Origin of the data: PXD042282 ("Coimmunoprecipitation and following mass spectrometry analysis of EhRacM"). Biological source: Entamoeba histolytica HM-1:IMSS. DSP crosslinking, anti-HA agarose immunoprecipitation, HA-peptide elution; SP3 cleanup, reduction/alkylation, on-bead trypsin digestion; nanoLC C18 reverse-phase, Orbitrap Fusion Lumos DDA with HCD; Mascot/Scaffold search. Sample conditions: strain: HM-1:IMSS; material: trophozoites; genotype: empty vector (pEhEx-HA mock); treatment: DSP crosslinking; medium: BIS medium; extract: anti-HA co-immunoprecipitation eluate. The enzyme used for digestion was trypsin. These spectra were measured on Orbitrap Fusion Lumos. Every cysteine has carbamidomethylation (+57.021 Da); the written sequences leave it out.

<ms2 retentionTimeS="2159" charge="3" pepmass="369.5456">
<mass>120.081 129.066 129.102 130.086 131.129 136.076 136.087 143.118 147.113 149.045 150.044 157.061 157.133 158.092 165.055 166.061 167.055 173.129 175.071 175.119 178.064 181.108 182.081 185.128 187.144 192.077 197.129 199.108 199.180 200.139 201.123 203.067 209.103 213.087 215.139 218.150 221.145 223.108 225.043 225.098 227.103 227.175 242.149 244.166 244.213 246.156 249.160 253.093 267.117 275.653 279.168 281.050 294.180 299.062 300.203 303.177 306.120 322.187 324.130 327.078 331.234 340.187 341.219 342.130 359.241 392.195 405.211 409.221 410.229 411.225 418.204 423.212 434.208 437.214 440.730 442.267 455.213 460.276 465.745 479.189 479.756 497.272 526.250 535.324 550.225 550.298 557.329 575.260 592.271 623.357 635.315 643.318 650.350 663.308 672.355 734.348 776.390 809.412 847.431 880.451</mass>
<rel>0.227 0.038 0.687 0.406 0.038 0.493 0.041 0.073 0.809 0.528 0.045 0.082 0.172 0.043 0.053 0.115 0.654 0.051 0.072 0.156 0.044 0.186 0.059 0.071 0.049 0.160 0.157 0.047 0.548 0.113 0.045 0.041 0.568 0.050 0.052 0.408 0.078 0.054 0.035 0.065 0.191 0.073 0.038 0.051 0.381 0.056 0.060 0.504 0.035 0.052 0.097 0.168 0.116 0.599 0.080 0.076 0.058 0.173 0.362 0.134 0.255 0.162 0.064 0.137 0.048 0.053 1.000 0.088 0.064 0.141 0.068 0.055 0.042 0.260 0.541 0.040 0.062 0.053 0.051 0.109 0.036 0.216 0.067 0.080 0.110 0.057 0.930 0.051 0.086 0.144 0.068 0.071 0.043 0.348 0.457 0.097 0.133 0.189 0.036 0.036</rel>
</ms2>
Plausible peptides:
#1 LLAHDPELAK	0.99
Precursor mass error: +1.6 ppm
Bonds covered: 9 of 9
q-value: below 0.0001
From protein: AP complex subunit beta (EHI_023600, A0A8U0WPZ3)
Protein positions: 528-537
What each peak is: 147.113 y1, 218.150 y2, 331.234 y3, 460.276 y4, 557.329 y5, 279.168 y5^2, 672.355 y6, 809.412 y7, 405.211 y7^2, 880.451 y8, 440.730 y8^2, 497.272 y9^2, 227.175 b2, 550.298 b5, 275.653 b5^2, 776.390 b7, 129.102 y1-H2O, 130.086 y1-NH3, 200.139 y2-H2O, 201.123 y2-NH3, 442.267 y4-H2O, 199.180 a2, 322.187 internal-LAH, 324.130 internal-AHD, 340.187 internal-PEL, 342.130 internal-DPE, 411.225 internal-PELA, 437.214 internal-LAHD, 455.213 internal-DPEL, 479.189 internal-HDPE